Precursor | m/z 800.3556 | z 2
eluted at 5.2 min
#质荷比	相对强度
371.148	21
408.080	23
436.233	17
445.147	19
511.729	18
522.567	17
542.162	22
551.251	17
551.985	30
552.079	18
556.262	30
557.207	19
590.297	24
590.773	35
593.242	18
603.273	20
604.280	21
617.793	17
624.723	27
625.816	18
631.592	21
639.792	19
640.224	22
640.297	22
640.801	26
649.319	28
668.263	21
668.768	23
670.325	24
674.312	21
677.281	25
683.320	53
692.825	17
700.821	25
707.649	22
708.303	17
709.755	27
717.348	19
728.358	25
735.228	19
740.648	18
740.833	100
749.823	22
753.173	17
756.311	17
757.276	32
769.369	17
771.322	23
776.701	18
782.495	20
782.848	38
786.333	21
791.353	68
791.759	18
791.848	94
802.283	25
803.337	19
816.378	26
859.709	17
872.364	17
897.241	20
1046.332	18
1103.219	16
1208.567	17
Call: KGPASDTASPTGHASDT
ID confidence: possible, 45%
Precursor neutral mass: 1598.697 Da
Marked peaks: [(551.251, "internal PTGHAS"), (556.262, "b_6"), (604.280, "b_13^2"), (639.792, "b_14^2"), (640.297, "b_7-NH3"), (674.312, "b_15-H2O^2"), (683.320, "b_15^2"), (728.358, "b_8"), (740.833, "b_16^2"), (791.353, "precursor-H2O^2"), (791.848, "precursor-NH3^2"), (872.364, "y_9")]

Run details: Sample details: organism: Macaca fascicularis; material: sperm. Digest: trypsin. Instrument | timsTOF Pro.